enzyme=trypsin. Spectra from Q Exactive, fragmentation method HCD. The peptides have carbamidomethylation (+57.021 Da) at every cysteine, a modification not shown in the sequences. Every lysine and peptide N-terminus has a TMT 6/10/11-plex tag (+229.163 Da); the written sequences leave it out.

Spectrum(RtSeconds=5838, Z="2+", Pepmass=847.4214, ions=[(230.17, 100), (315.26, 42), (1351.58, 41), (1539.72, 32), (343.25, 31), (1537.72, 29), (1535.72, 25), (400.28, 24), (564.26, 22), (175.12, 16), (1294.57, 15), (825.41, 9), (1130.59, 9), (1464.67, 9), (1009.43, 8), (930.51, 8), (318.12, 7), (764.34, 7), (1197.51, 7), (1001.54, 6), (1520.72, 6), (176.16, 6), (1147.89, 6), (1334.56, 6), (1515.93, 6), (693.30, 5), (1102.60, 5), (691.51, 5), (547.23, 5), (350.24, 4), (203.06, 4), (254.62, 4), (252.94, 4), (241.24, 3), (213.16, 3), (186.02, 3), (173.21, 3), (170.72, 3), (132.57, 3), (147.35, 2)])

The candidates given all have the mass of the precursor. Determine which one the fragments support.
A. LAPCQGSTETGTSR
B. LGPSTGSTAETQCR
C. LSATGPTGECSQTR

B - LGPSTGSTAETQCR.

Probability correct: 99%
Assignments: [(230.17, "cleaved tag"), (315.26, "a1"), (1351.58, "y13"), (343.25, "b1"), (400.28, "b2"), (564.26, "y4"), (175.12, "y1"), (1294.57, "y12"), (1130.59, "b10"), (1009.43, "y9"), (930.51, "b8"), (318.12, "y2-NH3"), (764.34, "y6"), (1197.51, "y11"), (1001.54, "b9"), (1334.56, "y13-NH3"), (693.30, "y5"), (1102.60, "a10"), (547.23, "y4-NH3")]